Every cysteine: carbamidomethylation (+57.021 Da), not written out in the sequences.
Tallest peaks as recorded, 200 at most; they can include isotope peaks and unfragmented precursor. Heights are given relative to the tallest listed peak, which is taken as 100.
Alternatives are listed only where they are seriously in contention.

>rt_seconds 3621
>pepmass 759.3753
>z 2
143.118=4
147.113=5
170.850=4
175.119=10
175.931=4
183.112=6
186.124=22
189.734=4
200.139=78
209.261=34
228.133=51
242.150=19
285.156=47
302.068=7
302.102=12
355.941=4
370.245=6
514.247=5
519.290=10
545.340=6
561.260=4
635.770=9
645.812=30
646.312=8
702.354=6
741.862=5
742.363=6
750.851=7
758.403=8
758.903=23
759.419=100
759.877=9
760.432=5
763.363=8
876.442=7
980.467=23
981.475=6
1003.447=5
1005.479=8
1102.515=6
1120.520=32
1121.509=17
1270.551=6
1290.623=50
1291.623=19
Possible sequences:
- NIGIDELEDSKER	99%
Calculated mass: 1516.7369 Da
Mass error: -0.6 ppm
Share of listed intensity explained: 51%
Bond coverage: 9 of 12
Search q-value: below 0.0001
Protein: PTS system mannitol-specific EIICB component (BSQ49_11305, A0A3Q8CY92)
Fragment annotation: 175.119: y1, 519.290: y4, 763.363: y6, 876.442: y7, 1005.479: y8, 1120.520: y9, 1290.623: y11, 645.812: y11++, 702.354: y12++, 228.133: b2, 285.156: b3, 1102.515: y9-H2O, 200.139: a2, 750.851: parent-NH3++, 646.312: y11++ iso1, 1291.623: y11 iso1

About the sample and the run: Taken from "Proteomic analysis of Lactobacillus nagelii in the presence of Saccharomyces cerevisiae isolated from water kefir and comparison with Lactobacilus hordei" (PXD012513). Experimental condition: organism: Liquorilactobacillus hordei; strain: TMW 1.1822; material: whole culture cells; treatment: none (single culture); time: 10 hour; medium: water kefir medium. Proteins were proteolysed with trypsin. Instrument = Q Exactive HF; fragmentation = HCD.